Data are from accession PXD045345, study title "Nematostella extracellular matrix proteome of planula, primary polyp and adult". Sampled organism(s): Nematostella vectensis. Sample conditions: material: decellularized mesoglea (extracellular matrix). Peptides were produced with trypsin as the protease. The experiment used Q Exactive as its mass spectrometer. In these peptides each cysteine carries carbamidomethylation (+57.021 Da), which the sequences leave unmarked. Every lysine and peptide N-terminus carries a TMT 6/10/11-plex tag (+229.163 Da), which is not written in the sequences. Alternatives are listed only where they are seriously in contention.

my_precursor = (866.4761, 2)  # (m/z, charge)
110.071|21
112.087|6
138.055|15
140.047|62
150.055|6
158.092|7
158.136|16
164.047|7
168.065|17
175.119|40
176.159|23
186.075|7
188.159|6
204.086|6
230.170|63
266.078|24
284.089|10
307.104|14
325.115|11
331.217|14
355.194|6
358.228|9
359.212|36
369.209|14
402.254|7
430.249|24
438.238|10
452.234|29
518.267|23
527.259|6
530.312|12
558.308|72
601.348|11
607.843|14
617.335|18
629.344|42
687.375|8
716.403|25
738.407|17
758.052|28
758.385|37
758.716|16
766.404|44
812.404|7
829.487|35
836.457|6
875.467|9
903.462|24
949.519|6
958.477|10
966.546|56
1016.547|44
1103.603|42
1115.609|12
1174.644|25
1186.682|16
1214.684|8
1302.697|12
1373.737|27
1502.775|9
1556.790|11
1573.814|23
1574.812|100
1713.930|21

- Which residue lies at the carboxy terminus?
  That is arginine (R).

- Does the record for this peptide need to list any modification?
  None.

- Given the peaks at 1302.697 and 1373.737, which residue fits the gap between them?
  The spacing comes out at 71.040. That corresponds to alanine (A), residue mass 71.037.

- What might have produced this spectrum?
  EAQAHHLVVGSQAR
Reliability: 0.99
Runners-up: none close

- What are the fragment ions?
  110.071 is immonium H, 112.087 is immonium R-NH3, 158.092 is y1-NH3, 175.119 is y1, 230.170 is tag ion, 331.217 is a1, 359.212 is b1, 402.254 is a2, 430.249 is b2, 518.267 is y5, 530.312 is a3, 558.308 is b3, 601.348 is a4, 607.843 is b9²⁺, 617.335 is y6, 629.344 is b4, 687.375 is y13²⁺, 716.403 is y7, 738.407 is a5, 766.404 is b5, 829.487 is y8, 875.467 is a6, 903.462 is b6, 949.519 is y9-NH3, 966.546 is y9, 1016.547 is b7, 1103.603 is y10, 1115.609 is b8, 1174.644 is y11, 1186.682 is a9, 1214.684 is b9, 1302.697 is y12, 1373.737 is y13